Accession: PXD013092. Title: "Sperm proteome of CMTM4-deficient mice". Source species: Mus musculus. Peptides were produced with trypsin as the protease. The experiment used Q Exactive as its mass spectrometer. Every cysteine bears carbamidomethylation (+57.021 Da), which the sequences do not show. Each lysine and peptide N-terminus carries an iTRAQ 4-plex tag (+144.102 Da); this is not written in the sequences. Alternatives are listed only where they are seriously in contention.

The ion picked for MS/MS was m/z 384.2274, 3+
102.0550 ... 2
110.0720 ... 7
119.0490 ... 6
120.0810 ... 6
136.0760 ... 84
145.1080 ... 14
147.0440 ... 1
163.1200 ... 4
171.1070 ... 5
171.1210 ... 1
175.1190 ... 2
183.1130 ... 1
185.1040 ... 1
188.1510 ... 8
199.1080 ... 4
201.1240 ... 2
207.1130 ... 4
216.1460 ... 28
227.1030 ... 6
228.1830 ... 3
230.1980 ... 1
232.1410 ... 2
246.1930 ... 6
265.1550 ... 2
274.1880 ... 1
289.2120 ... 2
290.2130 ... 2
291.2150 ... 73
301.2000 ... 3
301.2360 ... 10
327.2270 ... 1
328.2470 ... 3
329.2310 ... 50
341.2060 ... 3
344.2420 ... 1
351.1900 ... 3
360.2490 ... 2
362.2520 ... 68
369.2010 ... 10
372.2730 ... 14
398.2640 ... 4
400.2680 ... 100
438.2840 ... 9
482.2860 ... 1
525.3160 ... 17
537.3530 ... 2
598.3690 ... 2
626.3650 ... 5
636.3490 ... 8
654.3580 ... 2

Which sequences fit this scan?
ALAPEYAK, 0.99

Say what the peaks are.
- 291.2150: y1
- 362.2520: y2
- 525.3160: y3
- 654.3580: y4
- 216.1460: b1
- 329.2310: b2
- 400.2680: b3
- 626.3650: b5
- 274.1880: y1-NH3
- 344.2420: y2-H2O
- 636.3490: y4-H2O
- 188.1510: a1
- 301.2360: a2
- 372.2730: a3
- 598.3690: a5
- 199.1080: internal PE-CO
- 227.1030: internal PE
- 102.0550: E immonium
- 136.0760: Y immonium
- 145.1080: cleaved tag

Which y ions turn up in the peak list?
y1, y2, y3 and y4.

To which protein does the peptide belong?
Protein disulfide-isomerase (P4hb, P09103), residues 60 to 67.

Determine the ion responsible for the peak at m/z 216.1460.
The identity of the m/z 216.1460 peak is b1: the first residue (A), charge 1+.

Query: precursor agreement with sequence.
Expected m/z 384.2285; deviation -2.9 ppm.